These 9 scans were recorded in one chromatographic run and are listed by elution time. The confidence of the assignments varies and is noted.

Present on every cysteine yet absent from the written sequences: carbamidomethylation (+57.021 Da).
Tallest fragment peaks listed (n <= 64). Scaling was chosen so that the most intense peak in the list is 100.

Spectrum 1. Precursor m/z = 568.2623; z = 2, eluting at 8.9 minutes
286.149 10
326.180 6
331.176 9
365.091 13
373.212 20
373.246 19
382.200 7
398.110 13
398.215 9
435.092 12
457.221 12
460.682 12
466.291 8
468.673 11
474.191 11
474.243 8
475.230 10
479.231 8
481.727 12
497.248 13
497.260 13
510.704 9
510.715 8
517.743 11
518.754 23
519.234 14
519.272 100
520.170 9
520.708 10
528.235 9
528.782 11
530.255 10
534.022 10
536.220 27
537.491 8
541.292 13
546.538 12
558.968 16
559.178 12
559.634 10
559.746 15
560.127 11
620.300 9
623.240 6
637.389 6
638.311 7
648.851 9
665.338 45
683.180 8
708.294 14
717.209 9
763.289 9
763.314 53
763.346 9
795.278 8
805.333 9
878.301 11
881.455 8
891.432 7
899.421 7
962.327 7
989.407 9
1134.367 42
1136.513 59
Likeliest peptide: SRSPS(ph)PAPEK - highly likely or SRS(ph)PSPAPEK - less likely
Positional isomers that this scan does not fully resolve.
Source protein: Serine/arginine repetitive matrix protein 1 (SRRM1, Q8IYB3)
Fragment ions under the best match: 373.212 is y3, 541.292 is y5, 708.294 is y6, 331.176 is b3, 763.314 is b7, 989.407 is b9, 497.248 is b5-H3PO4, 665.338 is b7-H3PO4, 891.432 is b9-H3PO4, 519.272 is p-H3PO4++, 559.746 is p-NH3++

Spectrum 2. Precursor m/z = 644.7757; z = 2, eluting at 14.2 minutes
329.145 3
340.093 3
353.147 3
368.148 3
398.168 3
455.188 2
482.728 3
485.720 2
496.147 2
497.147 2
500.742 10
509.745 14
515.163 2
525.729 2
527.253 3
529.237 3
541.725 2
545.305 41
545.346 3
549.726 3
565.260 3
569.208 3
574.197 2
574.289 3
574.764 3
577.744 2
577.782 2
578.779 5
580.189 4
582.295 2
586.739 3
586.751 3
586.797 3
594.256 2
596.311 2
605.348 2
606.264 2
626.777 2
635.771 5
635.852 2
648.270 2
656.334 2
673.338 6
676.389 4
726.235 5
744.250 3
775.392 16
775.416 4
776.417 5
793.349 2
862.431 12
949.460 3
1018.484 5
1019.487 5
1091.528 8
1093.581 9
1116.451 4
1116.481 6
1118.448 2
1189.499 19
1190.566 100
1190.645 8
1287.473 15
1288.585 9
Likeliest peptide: TAS(ph)SSTEPSVSR - almost certain
Source protein: Oxysterol-binding protein-related protein 6 (OSBPL6, Q9BZF3)
Fragment ions: 545.305 is y5, 775.392 is y7, 862.431 is y8, 949.460 is y9, 1116.451 is y10, 594.256 is y11++, 340.093 is b3, 744.250 is b7, 656.334 is y6-H2O, 1018.484 is y10-H3PO4, 509.745 is y10-H3PO4++, 549.726 is y10-H2O++, 329.145 is b4-H3PO4, 496.147 is b5-H2O, 726.235 is b7-H2O, 635.771 is p-H2O++, 1019.487 is y10-H3PO4 13C

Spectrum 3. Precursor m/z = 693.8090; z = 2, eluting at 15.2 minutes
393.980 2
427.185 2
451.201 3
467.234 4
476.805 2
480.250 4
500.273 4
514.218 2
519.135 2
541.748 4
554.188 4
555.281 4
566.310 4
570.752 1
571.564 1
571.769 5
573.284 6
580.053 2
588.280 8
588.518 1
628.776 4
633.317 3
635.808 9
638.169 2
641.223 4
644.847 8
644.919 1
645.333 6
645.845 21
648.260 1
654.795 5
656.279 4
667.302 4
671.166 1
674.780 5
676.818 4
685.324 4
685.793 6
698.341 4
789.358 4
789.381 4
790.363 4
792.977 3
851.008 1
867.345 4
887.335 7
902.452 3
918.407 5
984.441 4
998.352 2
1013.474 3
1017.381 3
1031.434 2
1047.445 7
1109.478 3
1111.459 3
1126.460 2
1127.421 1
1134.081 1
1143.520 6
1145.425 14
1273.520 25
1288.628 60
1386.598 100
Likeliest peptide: IKEESEDS(ph)LEK - more likely than not or IKEES(ph)EDSLEK - less likely
Positional isomers that this scan does not fully resolve.
Source protein: Teashirt homolog 1 (TSHZ1, Q6ZSZ6)
Fragment ions under the best match: 887.335 is y7, 1145.425 is y9, 1273.520 is y10, 500.273 is b4, 998.352 is b8, 1111.459 is b9, 573.284 is y5-H3PO4, 789.358 is y7-H3PO4, 918.407 is y8-H3PO4, 1047.445 is y9-H3PO4, 1127.421 is y9-H2O, 588.280 is y10-H3PO4++, 698.341 is b6-H2O, 1013.474 is b9-H3PO4, 571.769 is b10-H3PO4++, 1386.598 is p

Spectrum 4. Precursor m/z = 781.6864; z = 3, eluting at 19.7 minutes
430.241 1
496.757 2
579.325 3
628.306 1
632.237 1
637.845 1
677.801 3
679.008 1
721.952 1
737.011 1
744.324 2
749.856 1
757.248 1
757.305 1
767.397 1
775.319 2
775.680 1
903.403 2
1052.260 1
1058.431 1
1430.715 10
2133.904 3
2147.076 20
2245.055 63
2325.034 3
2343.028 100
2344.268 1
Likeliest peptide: LPQSSSSESSPPS(ph)PQPTKVS(ph)R - less likely or LPQSSSSESSPPS(ph)PQPT(ph)KVSR - less likely or LPQSSSSESS(ph)PPSPQPTKVS(ph)R - less likely
Positional isomers that this scan does not fully resolve.
Fragment ions under the best match: 496.757 is y8++, 903.403 is b9, 628.306 is y11-H3PO4++, 1058.431 is y19-NH3++, 775.680 is p-H2O+++, 2343.028 is p

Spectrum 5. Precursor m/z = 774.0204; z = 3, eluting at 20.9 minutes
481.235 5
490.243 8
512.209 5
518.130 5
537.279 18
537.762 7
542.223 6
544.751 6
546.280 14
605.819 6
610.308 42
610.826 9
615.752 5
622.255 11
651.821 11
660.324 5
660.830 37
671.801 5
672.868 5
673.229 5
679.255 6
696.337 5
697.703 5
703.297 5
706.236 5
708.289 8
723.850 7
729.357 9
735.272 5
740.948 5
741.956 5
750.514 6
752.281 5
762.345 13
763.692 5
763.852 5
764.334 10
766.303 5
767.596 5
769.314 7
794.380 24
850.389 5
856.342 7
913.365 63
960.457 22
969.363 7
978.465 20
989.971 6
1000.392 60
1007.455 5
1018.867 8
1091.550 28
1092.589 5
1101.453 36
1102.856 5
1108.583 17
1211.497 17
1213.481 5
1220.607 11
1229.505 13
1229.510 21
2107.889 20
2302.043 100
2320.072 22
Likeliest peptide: VLSANHGDPSIQTSGSEQTS(ph)PK - highly likely or VLSANHGDPSIQTSGSEQT(ph)SPK - less likely
Positional isomers that this scan does not fully resolve.
Source protein: Protein bicaudal C homolog 1 (BICC1, Q9H694)
Fragment ions under the best match: 512.209 is y4, 769.314 is y6, 856.342 is y7, 913.365 is y8, 1000.392 is y9, 1101.453 is y10, 1229.505 is y11, 671.801 is y12++, 763.852 is y14++, 2107.889 is y20, 794.380 is b8, 978.465 is b10, 1091.550 is b11, 546.280 is b11++, 610.308 is b12++, 660.830 is b13++, 622.255 is y5-H2O, 752.281 is y6-NH3, 542.223 is y10-H2O++, 1211.497 is y11-H2O, 960.457 is b10-H2O, 537.279 is b11-H2O++, 537.762 is b11-NH3++, 651.821 is b13-H2O++, 723.850 is b15-H2O++, 989.971 is b20-H3PO4++

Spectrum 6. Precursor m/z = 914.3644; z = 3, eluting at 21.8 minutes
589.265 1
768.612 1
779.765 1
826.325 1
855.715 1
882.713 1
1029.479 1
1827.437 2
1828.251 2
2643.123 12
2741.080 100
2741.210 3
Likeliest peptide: RCQTAEADSESDHEVPEPES(ph)EMK - less likely or RCQTAEADSES(ph)DHEVPEPESEMK - less likely or RCQTAEADS(ph)ESDHEVPEPESEMK - less likely or RCQT(ph)AEADSESDHEVPEPESEMK - less likely
Positional isomers that this scan does not fully resolve.
Fragment ions under the best match: 2741.080 is p

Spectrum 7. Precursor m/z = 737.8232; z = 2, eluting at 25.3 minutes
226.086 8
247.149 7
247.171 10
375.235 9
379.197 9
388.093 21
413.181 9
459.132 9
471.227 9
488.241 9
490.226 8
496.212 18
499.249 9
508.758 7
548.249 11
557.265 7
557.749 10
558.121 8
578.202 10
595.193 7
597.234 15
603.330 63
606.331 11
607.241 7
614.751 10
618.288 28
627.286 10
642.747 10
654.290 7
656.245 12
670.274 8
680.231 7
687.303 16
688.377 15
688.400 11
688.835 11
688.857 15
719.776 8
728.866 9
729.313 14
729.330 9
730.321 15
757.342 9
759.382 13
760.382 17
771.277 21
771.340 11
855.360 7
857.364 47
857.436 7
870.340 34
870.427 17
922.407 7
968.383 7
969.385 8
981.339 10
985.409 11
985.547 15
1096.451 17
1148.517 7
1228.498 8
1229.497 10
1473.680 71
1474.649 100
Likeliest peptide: VFDQQSS(ph)PMVTR - highly likely or VFDQQS(ph)SPMVTR - less likely
Positional isomers that this scan does not fully resolve.
Source protein: Phosphatidylinositol 3,4,5-trisphosphate 5-phosphatase 2 (INPPL1, O15357)
Fragment ions under the best match: 375.235 is y3, 603.330 is y5, 857.364 is y7, 985.409 is y8, 1228.498 is y10, 614.751 is y10++, 490.226 is b4, 618.288 is b5, 969.385 is b8, 759.382 is y7-H3PO4, 968.383 is y8-NH3, 1096.451 is y9-NH3, 687.303 is b6-H2O, 688.835 is p-H3PO4++, 729.313 is p-NH3++, 1229.497 is y10 13C

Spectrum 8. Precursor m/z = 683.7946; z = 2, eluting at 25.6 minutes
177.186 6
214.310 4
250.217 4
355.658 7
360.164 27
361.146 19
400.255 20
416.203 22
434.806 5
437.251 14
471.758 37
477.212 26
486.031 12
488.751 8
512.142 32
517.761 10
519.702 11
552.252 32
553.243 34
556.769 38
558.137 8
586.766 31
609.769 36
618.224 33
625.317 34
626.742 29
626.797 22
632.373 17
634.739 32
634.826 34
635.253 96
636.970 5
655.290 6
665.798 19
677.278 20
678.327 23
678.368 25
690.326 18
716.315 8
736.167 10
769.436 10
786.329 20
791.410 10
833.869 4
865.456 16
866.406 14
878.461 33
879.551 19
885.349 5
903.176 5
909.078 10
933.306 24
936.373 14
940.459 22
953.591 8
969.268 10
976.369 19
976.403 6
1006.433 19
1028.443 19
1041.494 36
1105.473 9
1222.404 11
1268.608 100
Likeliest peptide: S(ph)ASYSLESTDVK - more likely than not
Fragment ions: 678.327 is y6, 791.410 is y7, 878.461 is y8, 1041.494 is y9

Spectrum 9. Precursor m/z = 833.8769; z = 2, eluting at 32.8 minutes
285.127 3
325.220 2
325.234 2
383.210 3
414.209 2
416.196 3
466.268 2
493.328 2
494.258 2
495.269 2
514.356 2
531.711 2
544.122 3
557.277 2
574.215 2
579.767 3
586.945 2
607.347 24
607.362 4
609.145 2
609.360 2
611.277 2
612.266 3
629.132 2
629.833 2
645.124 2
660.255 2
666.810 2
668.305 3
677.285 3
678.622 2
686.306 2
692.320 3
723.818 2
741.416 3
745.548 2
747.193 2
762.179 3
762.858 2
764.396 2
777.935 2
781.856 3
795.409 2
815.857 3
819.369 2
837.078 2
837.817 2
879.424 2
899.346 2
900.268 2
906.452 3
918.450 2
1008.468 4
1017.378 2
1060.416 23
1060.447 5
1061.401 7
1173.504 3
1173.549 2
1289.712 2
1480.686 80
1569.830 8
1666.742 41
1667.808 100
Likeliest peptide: DAPPLLPSDTGQGY(ph)R - highly likely
Source protein: DNA methyltransferase 1-associated protein 1 (DMAP1, Q9NPF5)
Fragment ions: 660.255 is y5, 1060.416 is y9, 1173.504 is y10, 692.320 is y12++, 1480.686 is y13, 494.258 is b5, 607.347 is b6, 906.452 is b9, 466.268 is a5, 1666.742 is p

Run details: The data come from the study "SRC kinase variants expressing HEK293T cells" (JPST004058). Sample species: Homo sapiens. Recorded for this sample: strain: HEK293T; material: cell lysate; extract: TiO2 phosphopeptide enrichment. Enzyme used for proteolysis: trypsin.